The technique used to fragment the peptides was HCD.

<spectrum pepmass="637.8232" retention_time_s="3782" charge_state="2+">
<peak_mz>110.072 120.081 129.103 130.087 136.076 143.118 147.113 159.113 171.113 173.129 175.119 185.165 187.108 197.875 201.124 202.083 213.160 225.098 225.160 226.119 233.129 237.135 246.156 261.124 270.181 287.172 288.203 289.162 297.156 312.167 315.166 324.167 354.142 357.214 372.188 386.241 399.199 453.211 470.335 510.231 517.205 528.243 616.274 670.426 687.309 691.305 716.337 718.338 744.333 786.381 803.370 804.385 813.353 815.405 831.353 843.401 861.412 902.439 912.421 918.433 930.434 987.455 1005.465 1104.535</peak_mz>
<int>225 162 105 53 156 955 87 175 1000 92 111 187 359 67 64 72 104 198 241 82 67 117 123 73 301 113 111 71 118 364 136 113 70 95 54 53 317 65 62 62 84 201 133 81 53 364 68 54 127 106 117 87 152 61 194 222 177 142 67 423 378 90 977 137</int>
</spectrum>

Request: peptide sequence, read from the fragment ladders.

In neutral form, the 2+ precursor at m/z 637.8232 has a mass of 1273.632 Da.

y series, reading in from the C-terminus, initial value water plus a proton (19.018):
y(n) 312.167: +293.149 = possibly H + R (order not shown)
y(n) 399.199: +87.032 = S
y(n) 528.243: +129.044 = E
y(n) 691.305: +163.062 = Y
y(n) 804.385: +113.080 = L/I
y(n) 861.412: +57.027 = G
y(n) 918.433: +57.021 = G
y(n) 1005.465: +87.032 = S
y(n) 1104.535: +99.070 = V
From the final y ion to the full peptide (MH+): 170.10 = possibly A + V, or G + L/I (order not shown)

In the b series, reading runs from the N-terminus and begins at a proton (1.007):
b2 171.113: +170.106 = possibly A + V, or G + L/I (order not shown)
b3 270.181: +99.068 = V
b4 357.214: +87.033 = S

So far the sequence reads <170.106>VSGGLYES<293.149>, with masses in place of the unread parts. Any L could be I.

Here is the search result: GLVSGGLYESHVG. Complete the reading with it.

- GL: calculated 170.106, observed 170.106
- HVG: calculated 293.149, observed 293.149
Its calculated mass is 1273.630 Da, and the precursor gives 1273.632.

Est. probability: 0.99
Matched peaks: {"110.072": "imm(H)", "136.076": "imm(Y)", "143.118": "a(2)", "159.113": "int(VS-CO)", "171.113": "b(2)", "185.165": "int(LV-CO)", "187.108": "int(VS)", "202.083": "int(SGG)", "213.160": "int(LV)", "225.098": "int(SH)", "237.135": "int(HV)", "270.181": "b(3)", "312.167": "y(3)", "315.166": "int(SGGL)", "324.167": "int(SHV)", "354.142": "int(ESH)", "357.214": "b(4)", "399.199": "y(4)", "453.211": "int(ESHV)", "510.231": "y(5)-H2O", "517.205": "int(YESH)", "528.243": "y(5)", "691.305": "y(6)", "786.381": "y(7)-H2O", "804.385": "y(7)", "843.401": "y(8)-H2O", "861.412": "y(8)", "918.433": "y(9)", "987.455": "y(10)-H2O", "1005.465": "y(10)", "1104.535": "y(11)"}